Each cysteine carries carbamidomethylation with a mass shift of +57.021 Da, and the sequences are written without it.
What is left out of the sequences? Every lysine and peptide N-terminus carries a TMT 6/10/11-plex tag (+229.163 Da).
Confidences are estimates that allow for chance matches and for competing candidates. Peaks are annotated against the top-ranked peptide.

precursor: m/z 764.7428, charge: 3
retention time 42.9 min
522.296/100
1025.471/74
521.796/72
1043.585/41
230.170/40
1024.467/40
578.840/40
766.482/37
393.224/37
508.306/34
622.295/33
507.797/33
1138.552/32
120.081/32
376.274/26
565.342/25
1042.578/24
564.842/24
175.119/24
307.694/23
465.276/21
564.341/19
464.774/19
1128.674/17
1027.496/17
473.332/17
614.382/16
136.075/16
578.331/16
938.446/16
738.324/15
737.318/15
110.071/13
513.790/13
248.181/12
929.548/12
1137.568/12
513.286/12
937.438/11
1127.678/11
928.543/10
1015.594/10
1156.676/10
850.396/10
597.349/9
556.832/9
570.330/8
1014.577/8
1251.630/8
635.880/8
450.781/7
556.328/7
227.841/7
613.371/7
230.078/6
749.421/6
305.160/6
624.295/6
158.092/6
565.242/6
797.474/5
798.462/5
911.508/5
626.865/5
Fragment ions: y(1) = 175.12, y(3) = 393.22, y(5) = 622.30, y(6) = 737.32, y(7) = 850.40, y(8) = 937.44, y(9) = 1024.47, b(3) = 614.38, b(3)++ = 307.69, b(6) = 928.54, b(6)++ = 464.77, b(7) = 1042.58, b(7)++ = 521.80, b(8)++ = 578.33, y(1)-NH3 = 158.09, y(2)-NH3 = 305.16, b(3)-NH3 = 597.35, b(5)-NH3 = 797.47, b(6)-NH3 = 911.51, b(7)-NH3++ = 513.29, F immonium = 120.08, cleaved tag = 230.17, b(6)++ M+1 = 465.28, b(7)-NH3++ M+1 = 513.79, b(6) M+1 = 929.55
Top hit: RIDLSNNLISSIDNDAFR (99%)
Precursor mass error: -0.3 ppm; Explained intensity: 40%; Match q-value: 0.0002; Protein's organism: Homo sapiens; Neutral mass: 2291.207 Da; Residues whose order the peaks leave open: R1-D3, L4-N6, N14-D15, A16-F17

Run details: Origin (species): Homo sapiens. Recorded for this sample: material: vitreous humor. The proteins underwent trypsin digestion. Acquisition details: instrument Orbitrap Exploris 480, fragmentation HCD.